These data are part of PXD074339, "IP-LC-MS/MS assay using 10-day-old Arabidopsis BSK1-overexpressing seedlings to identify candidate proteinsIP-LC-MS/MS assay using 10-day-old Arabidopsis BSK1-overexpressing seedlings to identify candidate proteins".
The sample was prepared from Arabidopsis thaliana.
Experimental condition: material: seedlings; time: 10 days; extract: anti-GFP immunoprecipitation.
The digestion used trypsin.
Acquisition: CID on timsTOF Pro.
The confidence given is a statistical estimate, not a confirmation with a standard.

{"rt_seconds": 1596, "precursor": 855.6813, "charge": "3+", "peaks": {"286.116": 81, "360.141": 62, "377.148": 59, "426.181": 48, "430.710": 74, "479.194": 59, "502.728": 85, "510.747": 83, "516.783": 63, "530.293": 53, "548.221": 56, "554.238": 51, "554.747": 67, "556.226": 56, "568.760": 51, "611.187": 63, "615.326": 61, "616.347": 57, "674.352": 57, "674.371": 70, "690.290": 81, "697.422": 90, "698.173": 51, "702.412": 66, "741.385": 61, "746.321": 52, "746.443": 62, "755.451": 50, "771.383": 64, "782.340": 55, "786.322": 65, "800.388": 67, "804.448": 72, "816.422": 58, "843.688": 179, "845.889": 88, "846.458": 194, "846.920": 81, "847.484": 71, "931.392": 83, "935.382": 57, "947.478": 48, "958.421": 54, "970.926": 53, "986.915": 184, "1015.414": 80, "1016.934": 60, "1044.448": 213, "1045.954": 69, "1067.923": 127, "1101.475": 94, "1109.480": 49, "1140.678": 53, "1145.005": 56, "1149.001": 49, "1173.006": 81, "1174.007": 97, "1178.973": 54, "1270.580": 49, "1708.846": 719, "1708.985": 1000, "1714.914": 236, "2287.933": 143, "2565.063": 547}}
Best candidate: (cam)-YGSGGGGGGGGGGLSC(cam)YSC(cam)GESGHFAR
Match probability: 30%
Observed mass: 2564.022 Da
Peak annotations: 430.71 -> y8++, 479.19 -> b5+, 530.29 -> y4+, 554.24 -> y10++, 674.35 -> y6+, 935.38 -> b13+, 958.42 -> y19++, 986.92 -> y20++, 1015.41 -> y21++, 1173.01 -> y26++, 2287.93 -> y25+, 2565.06 -> p+